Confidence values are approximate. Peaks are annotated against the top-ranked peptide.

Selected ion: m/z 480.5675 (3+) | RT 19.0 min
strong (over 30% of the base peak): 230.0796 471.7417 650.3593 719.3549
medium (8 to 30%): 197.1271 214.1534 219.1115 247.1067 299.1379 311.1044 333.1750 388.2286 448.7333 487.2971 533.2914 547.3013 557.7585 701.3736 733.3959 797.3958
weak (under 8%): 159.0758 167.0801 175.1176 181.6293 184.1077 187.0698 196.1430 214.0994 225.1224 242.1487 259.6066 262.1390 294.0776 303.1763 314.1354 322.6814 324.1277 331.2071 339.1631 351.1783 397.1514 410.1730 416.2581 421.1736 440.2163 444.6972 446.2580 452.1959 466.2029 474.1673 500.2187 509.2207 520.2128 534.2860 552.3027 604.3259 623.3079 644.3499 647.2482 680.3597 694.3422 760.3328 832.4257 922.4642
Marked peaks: {"552.30": "y4", "680.36": "y5 +Q", "922.46": "y7 +EL", "623.31": "y10^2 +HGE", "259.61": "b5^2", "647.25": "b6 +E", "324.13": "b6^2", "760.33": "b7 +L", "444.70": "b8^2 +Q", "509.22": "b9^2 +E", "534.29": "y4-18", "314.14": "b3-18", "500.22": "b9-18^2"}
Peptide matches:
1) HGHGEELQEYIK - 90%
Modified residues: none
Intensity explained: 9%
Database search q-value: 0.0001
Organism: Saccharomyces cerevisiae
Observed mass: 1438.681 Da
Order not shown by the fragments: H1-G2, H3-E5, Y10-K12
Probably co-isolated: YM[Oxidation]YVGGVR (2+), giving y1 175.12, b2 311.10, y3 331.21, y4 388.23, b3 474.17, y5 487.30, y6 650.36, y7 797.40

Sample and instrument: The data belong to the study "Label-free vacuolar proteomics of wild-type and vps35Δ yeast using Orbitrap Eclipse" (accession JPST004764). The sample was prepared from Saccharomyces cerevisiae. Sample conditions: strain: BY4741; material: isolated vacuoles; genotype: vps35 deletion; time: stationary phase. Protease used: trypsin. Fragmentation: HCD; instrument: Orbitrap Eclipse.